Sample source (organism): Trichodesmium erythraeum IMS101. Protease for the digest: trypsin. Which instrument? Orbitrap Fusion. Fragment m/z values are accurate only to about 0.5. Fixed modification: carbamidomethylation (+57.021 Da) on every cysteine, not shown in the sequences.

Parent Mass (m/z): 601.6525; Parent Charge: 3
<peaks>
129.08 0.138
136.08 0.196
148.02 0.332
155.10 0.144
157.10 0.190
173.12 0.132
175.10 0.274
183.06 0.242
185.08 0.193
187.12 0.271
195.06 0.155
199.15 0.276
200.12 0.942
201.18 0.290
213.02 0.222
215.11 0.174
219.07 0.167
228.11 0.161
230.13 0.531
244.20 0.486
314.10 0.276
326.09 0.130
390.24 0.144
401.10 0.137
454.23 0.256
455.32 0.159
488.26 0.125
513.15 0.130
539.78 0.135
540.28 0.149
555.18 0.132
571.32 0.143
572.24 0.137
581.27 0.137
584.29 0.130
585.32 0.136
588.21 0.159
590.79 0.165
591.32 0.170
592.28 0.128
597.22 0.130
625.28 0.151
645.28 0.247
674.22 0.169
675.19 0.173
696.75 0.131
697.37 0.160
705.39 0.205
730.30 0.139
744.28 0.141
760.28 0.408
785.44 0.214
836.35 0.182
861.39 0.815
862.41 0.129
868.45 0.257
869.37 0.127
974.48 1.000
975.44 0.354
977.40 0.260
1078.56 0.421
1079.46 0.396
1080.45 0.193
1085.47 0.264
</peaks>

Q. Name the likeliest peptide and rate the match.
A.
  NLPSPDTPLYNHPLPK, probability 0.99

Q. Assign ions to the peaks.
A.
y1-H2O 129.08
Imm-Y 136.08
a2 200.12
b2 228.11
y2 244.20
y4 454.23
y9^2+ 540.28
y10^2+ 590.79
y5 591.32
a7 697.37
y6 705.39
y7 868.45
y7 iso1 869.37
y9 1078.56

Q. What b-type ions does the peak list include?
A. b2.

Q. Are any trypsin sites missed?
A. Missed sites: 0.